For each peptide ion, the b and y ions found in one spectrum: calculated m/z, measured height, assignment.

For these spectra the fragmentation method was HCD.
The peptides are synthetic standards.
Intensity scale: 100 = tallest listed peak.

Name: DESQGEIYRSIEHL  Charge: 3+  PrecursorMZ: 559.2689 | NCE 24
132.10 : 3 <y(1)>
245.08 : 42 <b(2)>
269.16 : 3 <y(2)>
332.11 : 5 <b(3)>
398.20 : 1 <y(3)>
459.25 : 3 <y(7)++>
460.17 : 1 <b(4)>
515.79 : 6 <y(8)++>
580.31 : 3 <y(9)++>
608.82 : 42 <y(10)++>
672.85 : 17 <y(11)++>
716.36 : 100 <y(12)++>

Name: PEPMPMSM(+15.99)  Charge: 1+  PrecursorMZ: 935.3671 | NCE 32
166.05 : 4 <y(1)>
227.10 : 24 <b(2)>
253.09 : 29 <y(2)>
324.16 : 16 <b(3)>
384.13 : 6 <y(3)>
455.20 : 11 <b(4)>
481.18 : 100 <y(4)>
552.25 : 2 <b(5)>
612.22 : 7 <y(5)>
683.29 : 1 <b(6)>
709.27 : 23 <y(6)>
770.32 : 2 <b(7)>

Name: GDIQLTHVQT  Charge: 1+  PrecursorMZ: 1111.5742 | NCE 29
248.12 : 2 <y(2)>
286.14 : 6 <b(3)>
414.20 : 10 <b(4)>
484.25 : 55 <y(4)>
527.28 : 11 <b(5)>
585.30 : 32 <y(5)>
628.33 : 16 <b(6)>
698.38 : 12 <y(6)>
765.39 : 62 <b(7)>
826.44 : 3 <y(7)>
864.46 : 100 <b(8)>
939.53 : 13 <y(8)>
992.52 : 44 <b(9)>

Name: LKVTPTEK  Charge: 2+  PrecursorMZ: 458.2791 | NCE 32
147.11 : 19 <y(1)>
242.19 : 24 <b(2)>
276.16 : 6 <y(2)>
341.25 : 11 <b(3)>
377.20 : 6 <y(3)>
401.74 : 26 <y(7)++>
442.30 : 2 <b(4)>
474.26 : 68 <y(4)>
575.30 : 43 <y(5)>
674.37 : 100 <y(6)>

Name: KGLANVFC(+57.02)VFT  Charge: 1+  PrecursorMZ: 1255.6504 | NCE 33
186.12 : 9 <b(2)>
267.13 : 4 <y(2)>
299.21 : 12 <b(3)>
370.24 : 33 <b(4)>
484.29 : 26 <b(5)>
526.23 : 7 <y(4)>
583.36 : 100 <b(6)>
730.42 : 66 <b(7)>
890.46 : 68 <b(8)>
989.52 : 70 <b(9)>
1136.59 : 40 <b(10)>

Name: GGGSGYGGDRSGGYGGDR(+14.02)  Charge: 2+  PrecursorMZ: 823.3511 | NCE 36
115.05 : 3 <b(2)>
172.07 : 4 <b(3)>
189.13 : 69 <y(1)>
259.10 : 4 <b(4)>
304.16 : 2 <y(2)>
316.13 : 10 <b(5)>
418.20 : 4 <y(4)>
469.73 : 100 <y(9)++>
479.19 : 3 <b(6)>
555.75 : 4 <y(11)++>
581.27 : 3 <y(5)>
584.26 : 3 <y(12)++>
638.29 : 3 <y(6)>
695.31 : 14 <y(7)>
708.26 : 2 <b(9)>
737.82 : 6 <y(15)++>
766.33 : 3 <y(16)++>
782.34 : 21 <y(8)>
864.36 : 7 <b(10)>
1065.43 : 6 <b(13)>
1228.50 : 4 <b(14)>
1342.54 : 3 <b(16)>
1457.57 : 37 <b(17)>